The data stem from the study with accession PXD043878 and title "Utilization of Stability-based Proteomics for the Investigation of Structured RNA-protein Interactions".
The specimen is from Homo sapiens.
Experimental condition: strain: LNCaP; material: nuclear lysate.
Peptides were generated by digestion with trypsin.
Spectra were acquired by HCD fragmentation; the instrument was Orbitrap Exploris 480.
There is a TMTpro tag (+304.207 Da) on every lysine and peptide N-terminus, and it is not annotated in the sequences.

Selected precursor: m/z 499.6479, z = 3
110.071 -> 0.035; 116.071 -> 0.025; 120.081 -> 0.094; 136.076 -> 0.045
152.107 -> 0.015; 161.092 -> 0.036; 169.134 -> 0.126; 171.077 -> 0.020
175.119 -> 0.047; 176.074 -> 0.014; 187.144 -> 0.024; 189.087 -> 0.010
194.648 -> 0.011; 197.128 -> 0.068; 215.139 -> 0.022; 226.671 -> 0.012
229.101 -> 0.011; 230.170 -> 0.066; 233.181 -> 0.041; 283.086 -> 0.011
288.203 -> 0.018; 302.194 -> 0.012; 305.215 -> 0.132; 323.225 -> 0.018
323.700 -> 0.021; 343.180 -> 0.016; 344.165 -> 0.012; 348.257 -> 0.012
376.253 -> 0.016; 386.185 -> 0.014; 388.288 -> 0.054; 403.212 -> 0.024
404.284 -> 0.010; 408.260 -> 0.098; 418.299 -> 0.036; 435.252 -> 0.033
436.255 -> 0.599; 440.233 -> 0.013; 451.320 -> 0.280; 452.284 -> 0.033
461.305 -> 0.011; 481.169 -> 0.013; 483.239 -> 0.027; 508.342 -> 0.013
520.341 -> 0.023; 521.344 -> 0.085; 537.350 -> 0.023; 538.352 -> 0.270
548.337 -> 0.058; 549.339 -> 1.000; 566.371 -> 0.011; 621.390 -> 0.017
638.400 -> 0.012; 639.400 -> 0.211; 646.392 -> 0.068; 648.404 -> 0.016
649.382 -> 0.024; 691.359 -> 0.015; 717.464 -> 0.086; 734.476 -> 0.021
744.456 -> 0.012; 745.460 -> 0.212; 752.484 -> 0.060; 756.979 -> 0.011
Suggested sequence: MIPVLTSK 99%
Mods: only the fixed ones
Calculated mass: 1495.9293 Da
Matched intensity: 77%
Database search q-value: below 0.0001
Protein: Calcium-transporting ATPase type 2C member 1 (ATP2C1, P98194)
Position in protein: 17-24
Ions assigned:
int(TS-CO) 161.09
int(PV-CO) 169.13
int(TS-H2O) 171.08
int(LT-CO) 187.14
int(TS) 189.09
int(PV) 197.13
int(LT) 215.14
whole tag 305.22
a1 408.26
b1 436.26
y1 451.32
y2-H2O 520.34
a2 521.34
y2 538.35
b2 549.34
y3-H2O 621.39
y3 639.40
b3 646.39
a4 717.46
y4-H2O 734.48
b4 745.46
y4 752.48